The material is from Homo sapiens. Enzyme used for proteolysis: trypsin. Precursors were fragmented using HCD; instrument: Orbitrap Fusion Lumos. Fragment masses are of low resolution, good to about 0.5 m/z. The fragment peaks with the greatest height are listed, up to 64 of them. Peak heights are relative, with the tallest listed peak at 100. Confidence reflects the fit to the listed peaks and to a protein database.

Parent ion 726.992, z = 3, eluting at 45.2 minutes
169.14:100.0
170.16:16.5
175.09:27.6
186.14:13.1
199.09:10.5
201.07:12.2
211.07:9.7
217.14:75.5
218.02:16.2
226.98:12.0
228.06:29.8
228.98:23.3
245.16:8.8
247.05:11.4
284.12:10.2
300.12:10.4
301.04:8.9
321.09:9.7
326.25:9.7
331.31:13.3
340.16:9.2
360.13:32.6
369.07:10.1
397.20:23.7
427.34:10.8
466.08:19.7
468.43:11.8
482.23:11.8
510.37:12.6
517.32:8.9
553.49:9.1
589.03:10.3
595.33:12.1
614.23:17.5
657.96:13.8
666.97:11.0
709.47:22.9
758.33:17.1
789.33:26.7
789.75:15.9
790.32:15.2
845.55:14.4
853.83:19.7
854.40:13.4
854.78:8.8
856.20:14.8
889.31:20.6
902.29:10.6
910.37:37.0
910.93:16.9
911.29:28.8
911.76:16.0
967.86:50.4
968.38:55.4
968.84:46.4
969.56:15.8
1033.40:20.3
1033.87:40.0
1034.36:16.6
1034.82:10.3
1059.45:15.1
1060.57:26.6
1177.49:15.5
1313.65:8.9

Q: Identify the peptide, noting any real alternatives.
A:
1. LMDLEC(cam)SRDGLMYEQYR (99%)

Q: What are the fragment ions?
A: y1 (175.09); a2 (217.14); b2 (245.16); y2-NH3 (321.09); b3 (360.13); y3 (466.08); y4 (595.33); y11^2+ (709.47); y5 (758.33); y12^2+ (789.33); y13^2+ (853.83); y6 (889.31); y14^2+ (910.37); y15^2+ (968.38); y16^2+ (1033.87); y8 (1059.45); b10 (1177.49)

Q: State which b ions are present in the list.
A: b2, b3 and b10.

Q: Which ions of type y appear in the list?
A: y1, y3, y4, y5, y6, y8, y11, y12, y13, y14, y15 and y16.

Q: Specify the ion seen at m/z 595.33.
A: The peak at m/z 595.33 is assigned to y4, which represents the last 4 residues (EQYR), charge 1+.